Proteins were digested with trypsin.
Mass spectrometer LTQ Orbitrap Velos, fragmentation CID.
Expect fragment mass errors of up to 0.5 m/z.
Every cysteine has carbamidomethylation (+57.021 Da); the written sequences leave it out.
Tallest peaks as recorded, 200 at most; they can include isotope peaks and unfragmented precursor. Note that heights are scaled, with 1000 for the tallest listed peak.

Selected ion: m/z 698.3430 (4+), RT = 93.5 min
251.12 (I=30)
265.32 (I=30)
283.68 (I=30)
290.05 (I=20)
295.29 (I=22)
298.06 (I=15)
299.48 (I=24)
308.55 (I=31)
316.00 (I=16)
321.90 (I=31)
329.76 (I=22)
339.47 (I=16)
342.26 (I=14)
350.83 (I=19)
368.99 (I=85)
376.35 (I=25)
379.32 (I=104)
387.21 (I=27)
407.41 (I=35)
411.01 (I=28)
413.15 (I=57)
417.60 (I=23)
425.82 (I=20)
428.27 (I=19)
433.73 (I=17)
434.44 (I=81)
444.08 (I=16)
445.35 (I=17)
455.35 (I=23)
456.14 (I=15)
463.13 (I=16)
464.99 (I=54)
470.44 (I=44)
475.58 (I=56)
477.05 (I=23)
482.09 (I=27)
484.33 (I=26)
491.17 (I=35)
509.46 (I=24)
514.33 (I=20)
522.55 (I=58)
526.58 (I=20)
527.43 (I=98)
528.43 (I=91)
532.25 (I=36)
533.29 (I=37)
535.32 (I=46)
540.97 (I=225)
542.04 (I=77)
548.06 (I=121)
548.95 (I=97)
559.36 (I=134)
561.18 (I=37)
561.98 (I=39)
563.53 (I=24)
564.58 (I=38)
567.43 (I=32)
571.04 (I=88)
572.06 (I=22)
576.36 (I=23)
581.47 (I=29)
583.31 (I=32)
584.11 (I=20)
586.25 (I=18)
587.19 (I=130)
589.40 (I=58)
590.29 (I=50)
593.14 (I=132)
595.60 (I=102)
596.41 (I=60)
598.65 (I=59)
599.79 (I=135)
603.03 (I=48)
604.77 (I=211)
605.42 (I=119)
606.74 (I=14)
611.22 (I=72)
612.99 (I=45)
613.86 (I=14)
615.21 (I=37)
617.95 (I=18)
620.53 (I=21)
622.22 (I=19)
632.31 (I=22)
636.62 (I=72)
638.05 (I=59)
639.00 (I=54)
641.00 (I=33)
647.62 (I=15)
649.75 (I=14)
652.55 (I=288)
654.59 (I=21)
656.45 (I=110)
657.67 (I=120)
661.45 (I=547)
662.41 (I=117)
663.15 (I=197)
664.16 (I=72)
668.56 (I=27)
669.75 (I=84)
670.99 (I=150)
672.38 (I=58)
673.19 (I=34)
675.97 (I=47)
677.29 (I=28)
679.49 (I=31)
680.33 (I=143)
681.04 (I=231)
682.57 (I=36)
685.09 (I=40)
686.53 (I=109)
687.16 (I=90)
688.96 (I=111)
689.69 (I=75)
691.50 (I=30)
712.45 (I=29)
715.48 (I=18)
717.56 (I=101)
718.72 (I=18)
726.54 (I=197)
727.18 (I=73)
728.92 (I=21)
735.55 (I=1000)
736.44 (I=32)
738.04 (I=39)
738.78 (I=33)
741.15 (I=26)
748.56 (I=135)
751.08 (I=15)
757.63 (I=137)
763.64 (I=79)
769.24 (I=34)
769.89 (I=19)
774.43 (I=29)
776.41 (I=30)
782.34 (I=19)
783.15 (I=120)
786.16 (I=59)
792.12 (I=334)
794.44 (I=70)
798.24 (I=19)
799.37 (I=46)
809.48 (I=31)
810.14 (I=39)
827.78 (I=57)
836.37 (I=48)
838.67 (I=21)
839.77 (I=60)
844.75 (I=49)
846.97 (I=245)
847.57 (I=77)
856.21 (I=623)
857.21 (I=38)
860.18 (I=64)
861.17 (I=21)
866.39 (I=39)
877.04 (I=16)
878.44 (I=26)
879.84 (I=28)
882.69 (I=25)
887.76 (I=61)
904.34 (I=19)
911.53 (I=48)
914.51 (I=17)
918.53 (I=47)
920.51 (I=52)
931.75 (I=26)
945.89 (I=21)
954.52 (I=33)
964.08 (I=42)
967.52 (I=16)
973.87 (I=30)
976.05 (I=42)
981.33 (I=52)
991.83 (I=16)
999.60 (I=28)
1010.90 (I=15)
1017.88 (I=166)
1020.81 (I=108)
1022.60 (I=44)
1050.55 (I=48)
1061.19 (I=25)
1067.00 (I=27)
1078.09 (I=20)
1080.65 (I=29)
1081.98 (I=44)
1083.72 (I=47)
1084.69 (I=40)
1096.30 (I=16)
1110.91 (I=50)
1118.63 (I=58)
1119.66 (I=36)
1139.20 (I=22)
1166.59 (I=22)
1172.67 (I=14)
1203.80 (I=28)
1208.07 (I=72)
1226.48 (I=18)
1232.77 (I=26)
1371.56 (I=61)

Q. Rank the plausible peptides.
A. THLSAQIDDVQLGTDLYYPAGGHYR [99%]

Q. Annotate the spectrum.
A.
735.55 → y13^2+
856.21 → y15^2+
661.45 → b12^2+
792.12 → y14^2+
652.55 → b12-H2O^2+
846.97 → y15-H2O^2+
681.04 → b13-H2O^2+ or y18^3+
540.97 → b10^2+
604.77 → b11^2+
726.54 → y13-H2O^2+
1017.88 → b18^2+
656.45 → y11^2+
1020.81 → y18^2+
379.32 → y7^2+
920.51 → y8
866.39 → b8
532.25 → y4

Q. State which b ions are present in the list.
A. b8, b10, b11, b12 and b18.

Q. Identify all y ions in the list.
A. y4, y7, y8, y11, y13, y14, y15 and y18.

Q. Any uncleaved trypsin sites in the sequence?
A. None present.